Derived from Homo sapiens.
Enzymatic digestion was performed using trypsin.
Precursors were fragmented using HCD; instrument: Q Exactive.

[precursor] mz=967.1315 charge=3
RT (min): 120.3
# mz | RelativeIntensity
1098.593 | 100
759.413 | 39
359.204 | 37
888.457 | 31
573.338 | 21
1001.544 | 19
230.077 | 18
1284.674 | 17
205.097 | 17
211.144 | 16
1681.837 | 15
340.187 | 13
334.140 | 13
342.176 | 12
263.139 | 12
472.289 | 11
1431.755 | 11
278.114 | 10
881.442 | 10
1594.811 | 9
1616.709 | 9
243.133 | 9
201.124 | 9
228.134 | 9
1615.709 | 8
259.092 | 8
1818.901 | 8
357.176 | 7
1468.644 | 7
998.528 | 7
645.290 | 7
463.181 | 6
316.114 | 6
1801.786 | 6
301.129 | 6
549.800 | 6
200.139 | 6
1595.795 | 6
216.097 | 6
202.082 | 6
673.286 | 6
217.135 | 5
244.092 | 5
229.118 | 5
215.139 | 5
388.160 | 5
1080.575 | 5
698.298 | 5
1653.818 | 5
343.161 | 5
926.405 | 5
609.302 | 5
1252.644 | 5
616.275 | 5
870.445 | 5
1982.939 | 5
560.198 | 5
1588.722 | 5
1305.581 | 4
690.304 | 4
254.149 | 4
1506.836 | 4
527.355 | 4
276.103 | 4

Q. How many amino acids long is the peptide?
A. Length: 23 residues.

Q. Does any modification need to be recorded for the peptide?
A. Nope.

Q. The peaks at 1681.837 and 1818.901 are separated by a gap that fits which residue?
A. The residue matching the gap of 137.064 is histidine (H), residue mass 137.059.

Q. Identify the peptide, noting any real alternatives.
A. FGEENIEVYHSYFWPLEWTIPSR (secure, 99%)

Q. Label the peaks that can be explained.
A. [(359.204, "y3+"), (472.289, "y4+"), (573.338, "y5+"), (759.413, "y6+"), (888.457, "y7+"), (1001.544, "y8+"), (1098.593, "y9+"), (549.800, "y9++"), (1284.674, "y10+"), (1431.755, "y11+"), (1594.811, "y12+"), (1681.837, "y13+"), (1818.901, "y14+"), (205.097, "b2+"), (334.140, "b3+"), (463.181, "b4+"), (690.304, "b6+"), (1305.581, "b11+"), (1468.644, "b12+"), (1615.709, "b13+"), (1801.786, "b14+"), (342.176, "y3-NH3+"), (228.134, "y4-NH3++"), (870.445, "y7-H2O+"), (1080.575, "y9-H2O+"), (560.198, "b5-NH3+"), (673.286, "b6-NH3+"), (201.124, "int. EV-CO"), (211.144, "int. PL"), (215.139, "int. TI"), (216.097, "int. EN-CO"), (229.118, "int. EV"), (243.133, "int. IE"), (244.092, "int. EN"), (259.092, "int. EE"), (263.139, "int. VY"), (301.129, "int. YH"), (316.114, "int. GEE"), (340.187, "int. PLE"), (357.176, "int. ENI"), (388.160, "int. YHS"), (1616.709, "b13+ isotope")]

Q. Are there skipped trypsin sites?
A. It has none.

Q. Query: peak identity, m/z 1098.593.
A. The peak at m/z 1098.593 is y9+: the last 9 residues (PLEWTIPSR), charge 1+.

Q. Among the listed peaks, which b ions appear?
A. b2, b3, b4, b6, b11, b12, b13 and b14.

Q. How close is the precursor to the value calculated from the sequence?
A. The m/z calculates to 967.1291, so the error is +2.5 ppm.